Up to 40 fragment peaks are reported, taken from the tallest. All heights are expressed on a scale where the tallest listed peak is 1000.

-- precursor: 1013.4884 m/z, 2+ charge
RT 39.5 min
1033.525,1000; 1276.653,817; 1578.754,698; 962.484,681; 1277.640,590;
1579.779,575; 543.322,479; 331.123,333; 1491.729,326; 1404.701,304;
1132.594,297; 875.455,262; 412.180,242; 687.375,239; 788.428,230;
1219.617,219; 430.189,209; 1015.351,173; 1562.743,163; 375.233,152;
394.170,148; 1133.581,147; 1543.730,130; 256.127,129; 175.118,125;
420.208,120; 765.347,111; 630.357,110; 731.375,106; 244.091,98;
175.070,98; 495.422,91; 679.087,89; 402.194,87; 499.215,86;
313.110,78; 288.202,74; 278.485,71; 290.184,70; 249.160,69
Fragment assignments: 1033.525 y11+; 1276.653 y14+; 1578.754 y17+; 962.484 y10+; 543.322 y5+; 331.123 b4-H2O+; 1491.729 y16+; 1404.701 y15+; 1132.594 y12+; 875.455 y9+; 687.375 y7+; 788.428 y8+; 1219.617 y13+; 430.189 b5-H2O+; 375.233 y3+; 256.127 internal-SPA; 175.118 y1+; 630.357 y6+; 244.091 b3-H2O+; 175.070 b2+; 402.194 internal-VSSQ; 288.202 y2+
Best hit: SSSSVSSQGSVASSTGSPASIR 0.99
Backbone bonds with an ion: 17 of 21
Protein: Protein FAM83D (FAM83D, Q9H4H8)
Protein positions: 477-498
Measured neutral mass: 2024.962 Da

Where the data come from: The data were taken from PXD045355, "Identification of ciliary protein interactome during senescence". Sample: Homo sapiens. Experimental condition: strain: RPTEC/TERT1; material: renal proximal tubular epithelial cells; genotype: APEX2 only; extract: streptavidin enrichment of biotinylated proteins. Digestion of the proteins employed trypsin. Spectra from Q Exactive.